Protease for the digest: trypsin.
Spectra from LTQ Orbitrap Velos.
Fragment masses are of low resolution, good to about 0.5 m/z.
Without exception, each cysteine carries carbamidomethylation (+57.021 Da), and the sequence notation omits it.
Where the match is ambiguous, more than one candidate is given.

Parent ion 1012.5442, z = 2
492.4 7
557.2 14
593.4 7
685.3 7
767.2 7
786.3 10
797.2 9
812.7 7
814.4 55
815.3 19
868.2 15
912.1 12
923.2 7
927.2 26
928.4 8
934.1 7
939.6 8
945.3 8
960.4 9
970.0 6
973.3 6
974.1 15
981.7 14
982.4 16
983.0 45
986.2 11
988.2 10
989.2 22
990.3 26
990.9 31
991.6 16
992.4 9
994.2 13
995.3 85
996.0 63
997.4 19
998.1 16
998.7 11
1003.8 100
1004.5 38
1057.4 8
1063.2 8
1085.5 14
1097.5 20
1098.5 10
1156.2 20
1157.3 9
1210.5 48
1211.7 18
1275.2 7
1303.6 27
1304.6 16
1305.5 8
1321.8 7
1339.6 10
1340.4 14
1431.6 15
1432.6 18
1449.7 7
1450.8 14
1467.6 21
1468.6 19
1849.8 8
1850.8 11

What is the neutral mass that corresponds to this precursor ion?
2023.074 Da; that is (m/z − 1.00728) times 2.

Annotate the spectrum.
ion	m/z
y4	492.4
b5	557.2
y5	593.4
b6	685.3
a7	786.3
b7-17	797.2
y14^2	812.7
b7	814.4
b7 isotope	815.3
y7	868.2
y16^2	912.1
b8	927.2
b8 isotope	928.4
y8	939.6
b9-17	997.4
parent-18^2	1003.8
a10	1057.4
b10	1085.5
y10	1097.5
y10 isotope	1098.5
b11	1156.2
b11 isotope	1157.3
y11	1210.5
y11 isotope	1211.7
b12	1303.6
b12 isotope	1304.6
y12-18	1321.8
y12	1339.6
b13	1431.6
y13-18	1449.7
y13	1467.6
y13 isotope	1468.6
b17	1849.8
b17 isotope	1850.8

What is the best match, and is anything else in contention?
SNAQRQEISAAFKTLFGR
Estimated confidence: 99%